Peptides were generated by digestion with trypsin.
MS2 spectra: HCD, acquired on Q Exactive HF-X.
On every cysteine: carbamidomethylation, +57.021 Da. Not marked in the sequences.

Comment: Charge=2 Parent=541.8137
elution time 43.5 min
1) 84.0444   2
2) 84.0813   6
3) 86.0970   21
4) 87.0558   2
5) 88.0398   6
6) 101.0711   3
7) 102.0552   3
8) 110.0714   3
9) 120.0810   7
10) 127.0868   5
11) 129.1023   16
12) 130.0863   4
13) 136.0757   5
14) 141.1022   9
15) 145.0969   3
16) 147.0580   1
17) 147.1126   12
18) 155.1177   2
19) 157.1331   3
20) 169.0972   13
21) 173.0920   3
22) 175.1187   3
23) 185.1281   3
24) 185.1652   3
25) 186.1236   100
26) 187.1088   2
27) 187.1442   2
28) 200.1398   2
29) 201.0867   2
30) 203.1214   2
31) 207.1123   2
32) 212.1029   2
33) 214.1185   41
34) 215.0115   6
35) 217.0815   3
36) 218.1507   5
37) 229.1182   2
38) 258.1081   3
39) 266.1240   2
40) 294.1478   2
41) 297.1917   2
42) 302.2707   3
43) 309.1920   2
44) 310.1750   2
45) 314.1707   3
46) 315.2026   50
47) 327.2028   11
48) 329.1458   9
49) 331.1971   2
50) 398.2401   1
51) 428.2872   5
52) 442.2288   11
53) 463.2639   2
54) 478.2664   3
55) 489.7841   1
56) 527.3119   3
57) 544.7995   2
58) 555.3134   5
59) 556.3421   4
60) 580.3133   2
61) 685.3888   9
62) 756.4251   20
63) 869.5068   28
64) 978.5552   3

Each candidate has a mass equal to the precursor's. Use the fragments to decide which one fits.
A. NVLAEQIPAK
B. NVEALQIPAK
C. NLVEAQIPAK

Final answer: A, NVLAEQIPAK.

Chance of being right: 99%
Fragment annotation: 186.12: a2, 315.20: y3, 214.12: b2, 869.51: y8, 86.10: imm. L/I, 756.43: y7, 129.10: y1-H2O, 169.10: PA internal, 147.11: y1, 327.20: b3, 442.23: LAEQ internal, 141.10: PA-CO internal, 685.39: y6, 329.15: AEQ internal, 84.08: imm. K-NH3, 218.15: y2, 428.29: y4, 130.09: y1-NH3, 556.34: y5, 185.13: LA internal, 258.11: EQ internal, 173.09: AE-CO internal, 101.07: imm. Q, 102.06: imm. E, 157.13: LA-CO internal, 314.17: LAE internal, 297.19: y3-H2O, 201.09: AE internal, 84.04: imm. E-H2O, 309.19: b3-H2O, 310.18: b3-NH3, 200.14: y2-H2O, 87.06: a1, 398.24: b4